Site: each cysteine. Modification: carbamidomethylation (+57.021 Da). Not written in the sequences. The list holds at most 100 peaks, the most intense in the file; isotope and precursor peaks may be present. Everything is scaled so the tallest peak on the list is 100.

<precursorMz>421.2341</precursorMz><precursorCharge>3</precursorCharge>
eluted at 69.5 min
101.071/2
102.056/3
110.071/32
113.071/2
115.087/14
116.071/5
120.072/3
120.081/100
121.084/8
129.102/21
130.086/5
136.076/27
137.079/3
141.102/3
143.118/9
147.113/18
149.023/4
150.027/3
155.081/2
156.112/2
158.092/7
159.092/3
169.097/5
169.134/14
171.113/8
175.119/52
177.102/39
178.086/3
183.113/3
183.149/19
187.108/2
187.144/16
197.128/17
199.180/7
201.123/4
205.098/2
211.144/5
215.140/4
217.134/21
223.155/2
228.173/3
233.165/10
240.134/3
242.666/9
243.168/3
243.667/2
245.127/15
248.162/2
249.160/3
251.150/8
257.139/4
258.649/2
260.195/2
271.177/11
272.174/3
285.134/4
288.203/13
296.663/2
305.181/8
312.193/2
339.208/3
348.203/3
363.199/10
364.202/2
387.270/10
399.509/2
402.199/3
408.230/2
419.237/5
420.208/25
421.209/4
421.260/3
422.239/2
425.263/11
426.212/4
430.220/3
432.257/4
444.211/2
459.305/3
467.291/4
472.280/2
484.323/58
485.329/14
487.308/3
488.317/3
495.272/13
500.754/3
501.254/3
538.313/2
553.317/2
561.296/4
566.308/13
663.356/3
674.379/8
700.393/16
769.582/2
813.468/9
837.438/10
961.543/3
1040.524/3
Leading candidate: GFPFLFQHIR - secure
PTMs: none; Chemical formula: C63H88N16O12; Precursor error: +2.9 ppm; Explained intensity: 36%; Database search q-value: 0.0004; From protein: Ubiquitin carboxyl-terminal hydrolase 34 (USP34, Q70CQ2); Position in protein: 2549-2558; Taxon: Homo sapiens; Observed mass: 1260.680 Da
Ions assigned:
ion	m/z
F immonium	120.081
y1	175.119
a2	177.102
H immonium	110.071
y5	700.393
y2	288.203
y3	425.263
y2-NH3	271.177
b7	837.438
y6	813.468
F immonium iso1	121.084
y1-NH3	158.092
Q immonium	101.071
b2	205.098
y4	553.317
y3-NH3	408.230

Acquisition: organism=Homo sapiens. Experimental condition: strain: UM-UC-3; material: cultured cells; genotype: empty vector control; health: urothelial carcinoma; medium: DMEM GlutaMAX with 10% fetal calf serum. Proteins were subjected to digestion with trypsin. Tandem mass spectra were obtained on Q Exactive by means of HCD fragmentation.